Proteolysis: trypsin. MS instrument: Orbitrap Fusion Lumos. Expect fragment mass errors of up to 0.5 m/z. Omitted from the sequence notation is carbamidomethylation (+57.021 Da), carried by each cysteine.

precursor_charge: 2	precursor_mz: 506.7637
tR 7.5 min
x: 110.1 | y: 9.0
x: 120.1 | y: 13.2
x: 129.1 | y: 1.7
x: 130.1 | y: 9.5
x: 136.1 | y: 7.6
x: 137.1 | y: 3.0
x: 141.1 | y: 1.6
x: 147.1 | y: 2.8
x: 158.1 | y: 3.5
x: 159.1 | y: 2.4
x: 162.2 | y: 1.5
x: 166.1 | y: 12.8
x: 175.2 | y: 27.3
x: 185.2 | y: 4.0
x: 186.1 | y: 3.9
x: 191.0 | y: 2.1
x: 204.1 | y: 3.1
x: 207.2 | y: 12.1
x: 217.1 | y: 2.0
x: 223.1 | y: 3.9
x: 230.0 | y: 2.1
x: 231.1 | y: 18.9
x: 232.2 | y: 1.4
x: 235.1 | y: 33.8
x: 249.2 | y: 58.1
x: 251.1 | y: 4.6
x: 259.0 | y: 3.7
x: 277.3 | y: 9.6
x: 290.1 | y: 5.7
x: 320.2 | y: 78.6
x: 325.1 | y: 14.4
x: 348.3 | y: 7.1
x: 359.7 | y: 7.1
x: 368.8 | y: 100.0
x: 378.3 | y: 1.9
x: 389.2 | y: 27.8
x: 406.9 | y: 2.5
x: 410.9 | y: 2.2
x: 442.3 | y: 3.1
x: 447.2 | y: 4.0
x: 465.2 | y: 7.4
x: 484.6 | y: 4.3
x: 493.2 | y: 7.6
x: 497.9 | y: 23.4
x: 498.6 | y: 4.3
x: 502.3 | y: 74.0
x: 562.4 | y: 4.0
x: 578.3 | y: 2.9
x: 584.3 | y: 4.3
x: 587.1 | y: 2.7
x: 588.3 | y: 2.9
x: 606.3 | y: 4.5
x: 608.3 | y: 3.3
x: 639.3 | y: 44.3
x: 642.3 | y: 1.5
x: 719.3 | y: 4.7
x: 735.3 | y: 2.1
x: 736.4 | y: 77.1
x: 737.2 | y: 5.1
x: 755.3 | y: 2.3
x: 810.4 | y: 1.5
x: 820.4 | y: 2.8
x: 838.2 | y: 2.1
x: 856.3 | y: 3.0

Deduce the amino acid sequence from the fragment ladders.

With m/z 506.7637 and charge 2+, the precursor has a neutral mass of 1011.513 Da.

Stepping through the y ions from the C-terminus, beginning from water plus a proton (19.018):
y1 175.2: +156.2 = R
y2 290.1: +114.9 = D
y3 389.2: +99.1 = V
y4 502.3: +113.1 = L/I
y5 639.3: +137.0 = H
y6 736.4: +97.1 = P
End of the y ladder to MH+: 276.1 = possibly E + F, or E + M(+15.99), or L/I + Y (order not shown)

Partial sequence: (276.1 Da)PHLVDR. Mass does not tell L from I, so L stands for either.

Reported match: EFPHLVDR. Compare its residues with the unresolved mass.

EF weighs 276.111, for the gap of 276.1.
The peptide's calculated mass is 1011.514 Da.

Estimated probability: 99%
Explained peaks: {"imm(H)": 110.1, "imm(F)": 120.1, "y_1-NH3": 158.1, "y_1": 175.2, "a_2": 249.2, "b_2-H2O": 259.0, "b_2": 277.3, "y_2": 290.1, "y_5++": 320.2, "y_6++": 368.8, "y_3": 389.2, "b_4-H2O": 493.2, "prec-H2O++": 497.9, "y_4": 502.3, "b_5-H2O": 606.3, "y_5": 639.3, "y_6-NH3": 719.3, "y_6": 736.4, "y_6 13C": 737.2, "b_7-H2O": 820.4}